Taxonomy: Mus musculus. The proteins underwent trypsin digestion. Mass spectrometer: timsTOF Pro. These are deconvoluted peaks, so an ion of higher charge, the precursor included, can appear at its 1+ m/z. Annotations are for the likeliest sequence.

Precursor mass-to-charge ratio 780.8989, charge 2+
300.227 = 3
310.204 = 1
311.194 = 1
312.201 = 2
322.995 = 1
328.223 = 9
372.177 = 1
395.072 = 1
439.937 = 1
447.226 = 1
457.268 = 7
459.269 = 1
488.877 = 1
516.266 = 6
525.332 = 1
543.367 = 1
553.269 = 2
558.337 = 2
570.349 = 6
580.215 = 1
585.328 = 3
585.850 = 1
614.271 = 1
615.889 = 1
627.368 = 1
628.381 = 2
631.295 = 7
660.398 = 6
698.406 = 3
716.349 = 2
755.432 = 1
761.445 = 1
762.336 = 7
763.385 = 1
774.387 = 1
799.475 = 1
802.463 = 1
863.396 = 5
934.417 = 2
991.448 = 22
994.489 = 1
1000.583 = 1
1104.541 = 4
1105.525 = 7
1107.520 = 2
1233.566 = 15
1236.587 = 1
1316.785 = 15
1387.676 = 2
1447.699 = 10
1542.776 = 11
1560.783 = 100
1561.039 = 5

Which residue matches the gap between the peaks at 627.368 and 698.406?
The peaks are 71.038 apart, matching alanine (A) with residue mass 71.037.

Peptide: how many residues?
Length: 13 residues.

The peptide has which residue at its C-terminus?
R, that is, arginine.

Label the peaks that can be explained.
516.266 → y_4
631.295 → y_5
762.336 → y_6
863.396 → y_7
934.417 → y_8
991.448 → y_9
1104.541 → y_10
1233.566 → y_11
1447.699 → y_12
328.223 → b_2
457.268 → b_3
570.349 → b_4
627.368 → b_5
698.406 → b_6
614.271 → y_5-NH3
311.194 → b_2-NH3
300.227 → a_2
1560.783 → p

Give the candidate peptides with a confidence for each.
LK[hydroxyisobutyryl]ELGATMDGFHR
Assignment confidence: 0.90

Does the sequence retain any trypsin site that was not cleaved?
No, none.

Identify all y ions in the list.
y4, y5, y6, y7, y8, y9, y10, y11 and y12.